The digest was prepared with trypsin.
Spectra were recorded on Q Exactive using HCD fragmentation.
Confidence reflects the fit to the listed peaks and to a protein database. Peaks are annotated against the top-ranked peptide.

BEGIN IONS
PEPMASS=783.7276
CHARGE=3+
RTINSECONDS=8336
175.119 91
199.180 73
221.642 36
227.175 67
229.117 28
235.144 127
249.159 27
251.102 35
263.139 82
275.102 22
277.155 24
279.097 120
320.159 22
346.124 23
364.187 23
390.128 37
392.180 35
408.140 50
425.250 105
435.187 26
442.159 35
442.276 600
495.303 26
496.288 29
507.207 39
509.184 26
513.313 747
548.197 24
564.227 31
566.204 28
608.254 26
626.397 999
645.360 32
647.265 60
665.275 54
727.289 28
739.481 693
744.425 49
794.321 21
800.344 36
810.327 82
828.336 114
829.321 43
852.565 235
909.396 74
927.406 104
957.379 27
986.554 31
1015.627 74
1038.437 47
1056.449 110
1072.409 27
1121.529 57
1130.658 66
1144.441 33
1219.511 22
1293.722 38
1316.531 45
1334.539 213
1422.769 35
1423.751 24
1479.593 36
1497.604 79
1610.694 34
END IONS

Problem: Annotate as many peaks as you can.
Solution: [(175.119, "y1"), (442.276, "y4"), (221.642, "y4(2+)"), (513.313, "y5"), (626.397, "y6"), (739.481, "y7"), (852.565, "y8"), (1015.627, "y9"), (1130.658, "y10"), (1293.722, "y11"), (1422.769, "y12"), (263.139, "b2"), (364.187, "b3"), (608.254, "b5"), (665.275, "b6"), (828.336, "b7"), (927.406, "b8"), (1056.449, "b9"), (1219.511, "b10"), (1334.539, "b11"), (1497.604, "b12"), (1610.694, "b13"), (425.250, "y4-NH3"), (496.288, "y5-NH3"), (647.265, "b6-H2O"), (810.327, "b7-H2O"), (909.396, "b8-H2O"), (1038.437, "b9-H2O"), (1316.531, "b11-H2O"), (1479.593, "b12-H2O"), (235.144, "a2"), (800.344, "a7"), (199.180, "int LI-CO"), (227.175, "int LI"), (229.117, "int VE"), (249.159, "int YL-CO"), (251.102, "int YD-CO"), (277.155, "int YL"), (279.097, "int YD"), (320.159, "int GYV"), (346.124, "int TED"), (390.128, "int EYD-H2O"), (392.180, "int YVE"), (408.140, "int EYD"), (435.187, "int DGYV"), (442.159, "int YDY"), (507.207, "int VEYD"), (509.184, "int YTED")]

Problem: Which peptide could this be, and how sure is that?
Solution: VYTEDGYVEYDYLILAPGIR
ID confidence: confident, 99%

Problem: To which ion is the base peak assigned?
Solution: That peak, m/z 626.397, is y6: the last 6 residues (LAPGIR), charge 1+.

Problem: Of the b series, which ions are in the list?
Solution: b2, b3, b5, b6, b7, b8, b9, b10, b11, b12 and b13.

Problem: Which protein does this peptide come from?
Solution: Flavocytochrome C sulfide dehydrogenase (dhsU, O66598), residues 128 to 147.

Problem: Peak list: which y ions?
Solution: y1, y4, y5, y6, y7, y8, y9, y10, y11 and y12.